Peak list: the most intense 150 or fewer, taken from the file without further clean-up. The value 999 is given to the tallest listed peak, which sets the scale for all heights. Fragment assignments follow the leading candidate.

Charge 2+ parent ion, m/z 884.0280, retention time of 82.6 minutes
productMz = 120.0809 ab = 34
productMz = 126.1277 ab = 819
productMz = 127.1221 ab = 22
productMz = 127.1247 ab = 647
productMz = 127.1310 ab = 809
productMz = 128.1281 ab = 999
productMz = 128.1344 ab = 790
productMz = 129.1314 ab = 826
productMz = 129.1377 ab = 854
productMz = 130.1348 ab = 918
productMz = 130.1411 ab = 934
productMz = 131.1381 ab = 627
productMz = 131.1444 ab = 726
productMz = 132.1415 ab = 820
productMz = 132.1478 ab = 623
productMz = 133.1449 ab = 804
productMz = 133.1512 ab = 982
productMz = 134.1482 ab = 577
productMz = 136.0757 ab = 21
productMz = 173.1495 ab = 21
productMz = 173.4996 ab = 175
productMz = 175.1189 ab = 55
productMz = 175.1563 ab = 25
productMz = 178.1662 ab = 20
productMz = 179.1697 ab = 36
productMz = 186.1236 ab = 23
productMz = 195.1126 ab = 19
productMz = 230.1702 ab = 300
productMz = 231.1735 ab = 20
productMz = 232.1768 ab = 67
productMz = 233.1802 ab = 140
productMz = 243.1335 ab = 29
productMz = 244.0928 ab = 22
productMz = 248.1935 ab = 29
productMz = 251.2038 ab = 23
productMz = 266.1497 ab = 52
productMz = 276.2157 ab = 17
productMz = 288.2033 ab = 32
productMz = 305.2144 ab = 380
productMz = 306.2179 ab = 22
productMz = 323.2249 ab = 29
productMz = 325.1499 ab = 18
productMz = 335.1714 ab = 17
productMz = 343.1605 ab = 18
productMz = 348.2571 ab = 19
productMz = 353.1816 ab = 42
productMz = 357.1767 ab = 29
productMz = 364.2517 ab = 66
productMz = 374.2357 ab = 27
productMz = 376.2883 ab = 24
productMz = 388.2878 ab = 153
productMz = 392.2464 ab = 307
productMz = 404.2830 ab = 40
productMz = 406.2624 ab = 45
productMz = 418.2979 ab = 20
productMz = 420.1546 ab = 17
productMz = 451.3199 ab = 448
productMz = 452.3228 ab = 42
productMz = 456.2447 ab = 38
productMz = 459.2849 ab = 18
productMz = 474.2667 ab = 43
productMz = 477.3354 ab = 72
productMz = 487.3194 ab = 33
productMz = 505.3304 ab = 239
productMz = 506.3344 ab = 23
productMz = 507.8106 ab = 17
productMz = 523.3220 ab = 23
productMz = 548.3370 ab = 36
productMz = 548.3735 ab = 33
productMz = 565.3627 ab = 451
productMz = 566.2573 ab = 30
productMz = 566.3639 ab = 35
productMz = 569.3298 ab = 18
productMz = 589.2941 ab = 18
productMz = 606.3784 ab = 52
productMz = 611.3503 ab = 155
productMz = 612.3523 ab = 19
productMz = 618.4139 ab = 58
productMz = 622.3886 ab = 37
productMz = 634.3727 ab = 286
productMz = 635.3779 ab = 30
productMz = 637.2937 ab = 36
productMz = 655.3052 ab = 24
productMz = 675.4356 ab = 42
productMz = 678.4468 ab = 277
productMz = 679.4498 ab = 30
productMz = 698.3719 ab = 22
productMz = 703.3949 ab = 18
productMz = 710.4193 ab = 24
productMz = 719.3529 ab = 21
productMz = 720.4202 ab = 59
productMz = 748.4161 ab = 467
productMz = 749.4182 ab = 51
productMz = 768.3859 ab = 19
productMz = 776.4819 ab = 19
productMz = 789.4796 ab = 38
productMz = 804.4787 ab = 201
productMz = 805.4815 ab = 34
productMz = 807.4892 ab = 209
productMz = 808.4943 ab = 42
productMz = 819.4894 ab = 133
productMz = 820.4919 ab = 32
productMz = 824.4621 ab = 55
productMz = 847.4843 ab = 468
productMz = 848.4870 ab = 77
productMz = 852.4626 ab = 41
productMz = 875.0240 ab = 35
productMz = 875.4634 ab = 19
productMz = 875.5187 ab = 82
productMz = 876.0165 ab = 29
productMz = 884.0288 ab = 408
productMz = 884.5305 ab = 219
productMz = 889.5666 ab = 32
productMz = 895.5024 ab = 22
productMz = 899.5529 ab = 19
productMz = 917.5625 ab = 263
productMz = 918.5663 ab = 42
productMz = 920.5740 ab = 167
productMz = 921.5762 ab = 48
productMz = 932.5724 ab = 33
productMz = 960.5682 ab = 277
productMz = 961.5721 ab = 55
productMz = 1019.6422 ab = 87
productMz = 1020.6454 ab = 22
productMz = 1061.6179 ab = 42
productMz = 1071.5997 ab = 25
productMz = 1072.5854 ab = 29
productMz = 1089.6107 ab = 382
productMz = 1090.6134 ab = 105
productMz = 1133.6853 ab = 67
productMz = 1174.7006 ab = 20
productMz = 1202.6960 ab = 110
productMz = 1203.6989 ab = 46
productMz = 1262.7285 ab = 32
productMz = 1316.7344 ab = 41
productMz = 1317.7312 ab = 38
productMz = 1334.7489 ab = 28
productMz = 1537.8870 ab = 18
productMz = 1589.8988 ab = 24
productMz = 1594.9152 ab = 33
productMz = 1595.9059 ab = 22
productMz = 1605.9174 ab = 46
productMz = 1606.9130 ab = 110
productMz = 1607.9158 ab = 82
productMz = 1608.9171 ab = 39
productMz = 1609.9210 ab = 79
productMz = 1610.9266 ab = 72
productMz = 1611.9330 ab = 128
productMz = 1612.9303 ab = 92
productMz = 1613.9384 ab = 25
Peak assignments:
ion	m/z
y1	451.3199
y2	565.3627
y3	678.4468
y4	807.4892
y5	920.5740
y6	1019.6422
y7	1133.6853
y8	1262.7285
b1	392.2464
b2	505.3304
b3	634.3727
b4	748.4161
b5	847.4843
b6	960.5682
b7	1089.6107
b8	1202.6960
b9	1316.7344
y2-NH3	548.3370
y4-H2O	789.4796
b2-H2O	487.3194
b7-H2O	1071.5997
b7-NH3	1072.5854
a1	364.2517
a2	477.3354
a3	606.3784
a4	720.4202
a5	819.4894
a6	932.5724
a7	1061.6179
a8	1174.7006
precursor-H2O^2	875.0240
precursor-NH3^2	875.5187
precursor^2	884.0288
int. LE	243.1335
int. EN	244.0928
int. ENV-H2O	325.1499
int. ENV	343.1605
int. LEN	357.1767
int. LENV	456.2447
whole tag	305.2144
reporter ion	126.1277
reporter ion	127.1221
reporter ion	127.1247
reporter ion	127.1310
reporter ion	128.1281
reporter ion	128.1344
reporter ion	129.1314
reporter ion	129.1377
reporter ion	130.1348
reporter ion	130.1411
reporter ion	131.1381
reporter ion	131.1444
reporter ion	132.1415
reporter ion	132.1478
reporter ion	133.1449
reporter ion	133.1512
reporter ion	134.1482
whole tag isotope	306.2179
y1 isotope	452.3228
b2 isotope	506.3344
y2 isotope	566.3639
b3 isotope	635.3779
y3 isotope	679.4498
b4 isotope	749.4182
y4 isotope	808.4943
a5 isotope	820.4919
b5 isotope	848.4870
precursor-NH3^2 isotope	876.0165
precursor^2 isotope	884.5305
y5 isotope	921.5762
b6 isotope	961.5721
y6 isotope	1020.6454
b7 isotope	1090.6134
b8 isotope	1203.6989
b9 isotope	1317.7312
Candidate: (+304.21)-SLENVLEINK(+304.21) (high)
Mods: a TMTpro tag on the N-terminus and a TMTpro tag on K10; Formula: C66[13C]14H137N15[15N]4O24; Calculated monoisotopic mass: 1766.0435 Da; Explained intensity: 84%

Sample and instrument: The analysed material came from Rattus norvegicus. Sample details: material: whole brain. Digestion of the proteins employed trypsin. Mass spectrometer Orbitrap Fusion, fragmentation HCD.